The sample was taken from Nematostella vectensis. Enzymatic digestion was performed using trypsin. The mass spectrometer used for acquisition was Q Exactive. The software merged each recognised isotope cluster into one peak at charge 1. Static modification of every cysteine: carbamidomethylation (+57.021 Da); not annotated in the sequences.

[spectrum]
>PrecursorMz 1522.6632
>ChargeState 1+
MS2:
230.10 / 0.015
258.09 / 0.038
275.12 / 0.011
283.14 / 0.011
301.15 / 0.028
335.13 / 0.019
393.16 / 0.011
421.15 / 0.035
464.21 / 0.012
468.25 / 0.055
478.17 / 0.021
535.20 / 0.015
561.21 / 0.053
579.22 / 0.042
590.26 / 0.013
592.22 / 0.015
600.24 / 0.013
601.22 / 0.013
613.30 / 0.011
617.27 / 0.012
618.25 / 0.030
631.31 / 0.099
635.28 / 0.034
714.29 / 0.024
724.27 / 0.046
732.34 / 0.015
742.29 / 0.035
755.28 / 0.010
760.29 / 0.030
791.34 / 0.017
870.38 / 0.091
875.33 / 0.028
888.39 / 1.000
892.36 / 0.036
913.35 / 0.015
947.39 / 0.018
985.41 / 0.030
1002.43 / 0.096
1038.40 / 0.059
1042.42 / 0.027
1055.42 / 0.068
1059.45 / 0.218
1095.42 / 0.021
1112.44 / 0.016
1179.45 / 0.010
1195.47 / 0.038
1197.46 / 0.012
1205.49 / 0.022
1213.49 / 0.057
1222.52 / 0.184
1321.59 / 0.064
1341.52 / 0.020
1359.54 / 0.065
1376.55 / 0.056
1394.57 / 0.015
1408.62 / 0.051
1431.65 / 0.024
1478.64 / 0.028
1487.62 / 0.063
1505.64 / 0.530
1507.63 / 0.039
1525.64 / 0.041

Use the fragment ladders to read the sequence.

Neutral mass 1521.656 Da (precursor m/z 1522.6632, 1+).

y series read C-terminus first; origin at water plus a proton (19.018):
y ion 468.25: +449.23 = a stretch that the mass alone does not identify
y ion 631.31: +163.06 = Y
y ion 791.34: +160.03 = C(+57.02)
y ion 888.39: +97.05 = P
y ion 1002.43: +114.04 = N
y ion 1059.45: +57.02 = G
y ion 1222.52: +163.07 = Y
y ion 1321.59: +99.07 = V
y ion 1408.62: +87.03 = S
What remains between the final y ion and the whole peptide (MH+)? 114.04 = N

Reading from the N-terminal end, the b series starts at a proton (1.007):
b ion 301.15: +300.14 = a stretch that the mass alone does not identify
b ion 464.21: +163.06 = Y
b ion 635.28: +171.07 = possibly G + N (order not shown)
b ion 732.34: +97.06 = P
b ion 892.36: +160.02 = C(+57.02)
b ion 1055.42: +163.06 = Y
b ion 1112.44: +57.02 = G
b ion 1213.49: +101.05 = T
b ion 1376.55: +163.06 = Y
What remains between the final b ion and the whole peptide (MH+, less water)? 128.10 = K

The assignment is NSVYGNPCYGTYK, and calculation gives its mass as 1521.656 Da.

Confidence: secure, 99%
Peak labels: y4 468.25; y5 631.31; y6 791.34; y7 888.39; y8 1002.43; y9 1059.45; y10 1222.52; y11 1321.59; y12 1408.62; b3 301.15; b4 464.21; b6 635.28; b7 732.34; b8 892.36; b9 1055.42; b10 1112.44; b11 1213.49; b12 1376.55; y7-H2O 870.38; y8-NH3 985.41; y9-NH3 1042.42; y10-NH3 1205.49; b6-H2O 617.27; b6-NH3 618.25; b8-NH3 875.33; b9-NH3 1038.40; b10-NH3 1095.42; b11-H2O 1195.47; parent-NH3 1505.64; internal PC-CO 230.10; internal PC 258.09; internal YGN 335.13; internal PCY 421.15; internal PCYG 478.17; internal NPCY 535.20; internal PCYGT 579.22; internal PCYGTY 742.29